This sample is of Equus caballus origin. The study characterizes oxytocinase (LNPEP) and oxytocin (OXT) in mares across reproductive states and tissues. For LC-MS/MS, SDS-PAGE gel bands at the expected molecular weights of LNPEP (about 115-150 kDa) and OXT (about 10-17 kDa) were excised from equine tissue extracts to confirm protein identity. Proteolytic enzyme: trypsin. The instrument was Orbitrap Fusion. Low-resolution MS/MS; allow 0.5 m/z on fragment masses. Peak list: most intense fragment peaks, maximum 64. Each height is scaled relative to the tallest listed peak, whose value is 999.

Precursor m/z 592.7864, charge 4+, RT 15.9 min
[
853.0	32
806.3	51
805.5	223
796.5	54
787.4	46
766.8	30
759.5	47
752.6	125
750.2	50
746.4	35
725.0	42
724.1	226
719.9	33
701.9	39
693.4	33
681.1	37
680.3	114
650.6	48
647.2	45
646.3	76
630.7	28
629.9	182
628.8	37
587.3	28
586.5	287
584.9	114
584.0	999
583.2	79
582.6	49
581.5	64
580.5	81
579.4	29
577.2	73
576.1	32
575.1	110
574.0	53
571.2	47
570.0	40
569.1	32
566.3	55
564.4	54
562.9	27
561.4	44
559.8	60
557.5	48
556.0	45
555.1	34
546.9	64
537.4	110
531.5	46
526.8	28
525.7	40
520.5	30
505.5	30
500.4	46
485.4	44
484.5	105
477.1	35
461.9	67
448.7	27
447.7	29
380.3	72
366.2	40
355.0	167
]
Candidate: IPAHQVLYSTSGEDASGKYC(cam)GK
Assignment confidence: very strong
Modifications: carbamidomethylation on C20
Theoretical neutral mass: 2367.1165 Da
Explained intensity: 29%
Bonds covered: 7 of 21
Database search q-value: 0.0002
Taxon: Equus caballus
Observed mass: 2367.116 Da
Order not fixed by the main ion series: P2-V6, G12-K22
Fragment assignments: 537.4 y15+++ | 575.1 y16+++ | 586.5 y11++ | 629.9 y12++ | 646.3 b6 | 680.3 y13++ | 724.1 y14++ | 752.6 y21+++ | 759.5 b7 | 805.5 y15++